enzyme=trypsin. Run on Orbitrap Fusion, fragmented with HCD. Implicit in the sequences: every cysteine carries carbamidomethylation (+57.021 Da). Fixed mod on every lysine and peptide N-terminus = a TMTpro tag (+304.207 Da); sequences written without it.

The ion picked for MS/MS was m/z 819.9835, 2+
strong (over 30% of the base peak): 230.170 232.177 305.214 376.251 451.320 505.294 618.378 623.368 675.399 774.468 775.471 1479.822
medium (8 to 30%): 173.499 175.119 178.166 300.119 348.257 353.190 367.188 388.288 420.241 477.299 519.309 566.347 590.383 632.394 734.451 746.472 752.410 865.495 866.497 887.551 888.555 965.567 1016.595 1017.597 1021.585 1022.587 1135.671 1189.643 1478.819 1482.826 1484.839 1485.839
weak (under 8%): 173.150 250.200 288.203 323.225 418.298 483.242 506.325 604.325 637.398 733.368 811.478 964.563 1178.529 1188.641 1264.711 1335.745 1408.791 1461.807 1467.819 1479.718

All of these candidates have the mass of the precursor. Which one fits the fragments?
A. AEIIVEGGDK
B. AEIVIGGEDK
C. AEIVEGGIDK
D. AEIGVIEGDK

AEIGVIEGDK, candidate D.

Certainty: firm
Marked peaks: y1 = 451.320, b2 = 505.294, b1 = 376.251, tag ion = 305.214, b4 = 675.399, b5 = 774.468, y3 = 623.368, b3 = 618.378, y4 = 752.410, y5 M+1 = 866.497, y5 = 865.495, a1 = 348.257, b6 = 887.551, y7 = 1021.585, a2 = 477.299, a5 = 746.472, a3 = 590.383, b7 = 1016.595, y2 = 566.347, b9 = 1188.641, y6 = 964.563